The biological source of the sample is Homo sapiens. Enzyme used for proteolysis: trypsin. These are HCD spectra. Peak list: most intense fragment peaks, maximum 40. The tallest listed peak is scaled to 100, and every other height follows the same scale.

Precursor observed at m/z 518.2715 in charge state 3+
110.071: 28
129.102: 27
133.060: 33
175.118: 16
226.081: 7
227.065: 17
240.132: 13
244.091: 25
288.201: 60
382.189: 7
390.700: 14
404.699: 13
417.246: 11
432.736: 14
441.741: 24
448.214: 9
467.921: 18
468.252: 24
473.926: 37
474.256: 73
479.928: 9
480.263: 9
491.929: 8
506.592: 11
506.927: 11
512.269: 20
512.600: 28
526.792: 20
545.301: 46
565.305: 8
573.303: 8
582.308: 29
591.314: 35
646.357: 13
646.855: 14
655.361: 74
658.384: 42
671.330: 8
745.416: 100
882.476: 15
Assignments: 175.12: y_1 +R, 288.20: y_2 +I, 417.25: y_3 +E, 545.30: y_4 +Q, 658.38: y_5 +L, 745.42: y_6 +S, 882.48: y_7 +H, 441.74: y_7²⁺, 526.79: y_9²⁺ +GL, 591.31: y_10²⁺ +E, 655.36: y_11²⁺ +K, 479.93: y_12³⁺ +Q, 244.09: b_2 +DQ, 671.33: b_6, 404.70: b_7²⁺ +H, 448.21: b_8²⁺ +S, 432.74: y_7-H2O²⁺, 582.31: y_10-H2O²⁺, 646.36: y_11-H2O²⁺, 226.08: b_2-H2O, 227.07: b_2-NH3, 512.27: prec-H2O³⁺, 512.60: prec-NH3³⁺, 110.07: immonium H, 480.26: y_12³⁺ isotope, 646.86: y_11-H2O²⁺ isotope
Call: DQKEGLHSLQEIR - 0.99
Modifications: none | Calculated monoisotopic mass: 1551.8005 Da | Mass error: -5.0 ppm | Bond coverage: 11 of 12 | Order taken from the database: G5-L6